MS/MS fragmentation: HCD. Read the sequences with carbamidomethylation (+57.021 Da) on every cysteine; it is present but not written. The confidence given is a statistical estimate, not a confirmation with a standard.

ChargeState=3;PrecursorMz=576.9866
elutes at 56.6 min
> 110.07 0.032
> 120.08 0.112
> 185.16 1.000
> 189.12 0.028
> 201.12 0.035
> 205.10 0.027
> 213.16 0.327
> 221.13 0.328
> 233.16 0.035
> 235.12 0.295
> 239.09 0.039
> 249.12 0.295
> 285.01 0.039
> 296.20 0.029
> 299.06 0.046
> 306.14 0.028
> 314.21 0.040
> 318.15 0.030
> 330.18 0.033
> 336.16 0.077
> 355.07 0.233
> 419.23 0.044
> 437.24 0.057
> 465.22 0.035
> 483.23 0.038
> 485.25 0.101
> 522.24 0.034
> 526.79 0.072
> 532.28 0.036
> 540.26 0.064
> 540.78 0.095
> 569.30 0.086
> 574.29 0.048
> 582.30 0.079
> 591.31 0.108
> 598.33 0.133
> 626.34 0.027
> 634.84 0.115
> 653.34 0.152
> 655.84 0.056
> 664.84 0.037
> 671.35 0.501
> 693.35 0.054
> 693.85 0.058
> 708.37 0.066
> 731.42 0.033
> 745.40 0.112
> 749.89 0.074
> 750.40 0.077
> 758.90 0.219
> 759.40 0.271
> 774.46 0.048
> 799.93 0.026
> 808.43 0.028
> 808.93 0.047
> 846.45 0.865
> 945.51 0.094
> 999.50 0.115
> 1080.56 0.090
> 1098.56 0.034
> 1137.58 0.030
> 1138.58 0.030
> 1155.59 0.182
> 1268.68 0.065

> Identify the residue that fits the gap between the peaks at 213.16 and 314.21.
Here the gap is 101.05, a match for threonine (T) with its residue mass of 101.05.

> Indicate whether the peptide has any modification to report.
None to report.

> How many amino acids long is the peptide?
16 residues in total.

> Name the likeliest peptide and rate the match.
LVTFIGVGRDPHTFGL, 99%

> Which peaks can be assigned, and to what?
* 110.07 = imm H
* 120.08 = imm F
* 185.16 = a2
* 189.12 = y2
* 201.12 = internal-VT
* 205.10 = internal-FG
* 213.16 = b2
* 221.13 = internal-TF-28
* 235.12 = internal-PH
* 249.12 = internal-TF
* 296.20 = b3-18
* 306.14 = internal-TFG
* 314.21 = b3
* 419.23 = y4-18
* 437.24 = y4
* 483.23 = internal-PHTF
* 540.26 = internal-PHTFG
* 540.78 = y10-18^2+
* 569.30 = y11-18^2+
* 574.29 = y5
* 634.84 = y12^2+
* 653.34 = y6-18
* 671.35 = y6
* 708.37 = y13^2+
* 749.89 = y14-18^2+
* 750.40 = y14-18^2+ 13C
* 758.90 = y14^2+
* 759.40 = y14^2+ 13C
* 808.43 = y15^2+
* 808.93 = y15^2+ 13C
* 999.50 = y9
* 1080.56 = y10-18
* 1098.56 = y10
* 1137.58 = y11-18
* 1138.58 = y11-18 13C
* 1155.59 = y11
* 1268.68 = y12

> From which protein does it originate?
Amyloid-beta A4 precursor protein-binding family B member 3 (APBB3, O95704), residues 361 to 376.

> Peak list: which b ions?
b2 and b3.